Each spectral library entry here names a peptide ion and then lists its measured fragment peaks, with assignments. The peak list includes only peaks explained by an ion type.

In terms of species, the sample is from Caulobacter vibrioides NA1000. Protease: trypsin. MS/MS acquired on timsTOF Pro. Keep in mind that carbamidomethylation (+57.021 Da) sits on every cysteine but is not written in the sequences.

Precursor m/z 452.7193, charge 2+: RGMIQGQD
302.097 / 14 = y3-NH3
317.175 / 12 = a3
322.172 / 5 = b6++
345.171 / 36 = b3
429.171 / 6 = y4-H2O
430.259 / 66 = a4
440.244 / 5 = b4-H2O
458.253 / 100 = b4
558.317 / 52 = a5
568.302 / 4 = b5-H2O
586.313 / 91 = b5
615.338 / 18 = a6
643.331 / 81 = b6
743.402 / 9 = a7
771.391 / 15 = b7
Confidence: probable